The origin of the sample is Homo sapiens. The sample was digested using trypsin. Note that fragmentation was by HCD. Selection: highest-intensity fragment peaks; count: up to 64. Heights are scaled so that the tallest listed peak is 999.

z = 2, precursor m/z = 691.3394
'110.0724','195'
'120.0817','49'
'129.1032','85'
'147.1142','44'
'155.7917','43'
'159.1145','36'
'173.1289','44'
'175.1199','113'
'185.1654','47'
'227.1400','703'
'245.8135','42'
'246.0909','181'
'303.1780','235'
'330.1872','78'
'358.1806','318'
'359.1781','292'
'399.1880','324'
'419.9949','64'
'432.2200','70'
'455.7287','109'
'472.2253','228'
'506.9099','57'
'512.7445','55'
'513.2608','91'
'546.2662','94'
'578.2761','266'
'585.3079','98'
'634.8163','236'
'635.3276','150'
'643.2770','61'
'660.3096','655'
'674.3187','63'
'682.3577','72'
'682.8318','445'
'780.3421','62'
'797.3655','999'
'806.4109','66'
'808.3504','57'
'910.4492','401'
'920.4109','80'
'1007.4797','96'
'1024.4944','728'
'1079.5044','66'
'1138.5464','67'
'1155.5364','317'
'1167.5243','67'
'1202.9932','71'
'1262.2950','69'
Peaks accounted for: {"immonium H": 110.0724, "y1+": 175.1199, "b2+": 227.1400, "internal MN": 246.0909, "y3+": 303.1780, "a3+": 330.1872, "b3+": 358.1806, "internal LMN": 359.1781, "y7++": 399.1880, "y4+": 432.2200, "y8++": 455.7287, "b4+": 472.2253, "y9++": 512.7445, "y5+": 546.2662, "y10++": 578.2761, "b5+": 585.3079, "y11++": 634.8163, "y6-NH3+": 643.2770, "y6+": 660.3096, "prec-NH3++": 682.8318, "y7-NH3+": 780.3421, "y7+": 797.3655, "y8+": 910.4492, "y9-NH3+": 1007.4797, "y9+": 1024.4944, "b9+": 1079.5044, "y10+": 1155.5364}
Candidate peptides:
1) (ac)-ALMNLHNNEAGR	almost certain, 99%
Formula: C56H92N20O19S
Theoretical neutral mass: 1380.6568 Da
Explained intensity: 84%
Cleavages seen: 10 of 11
Protein match: Protein Wnt-4 (WNT4, P56705)
Residues whose order the peaks leave open: A10-G11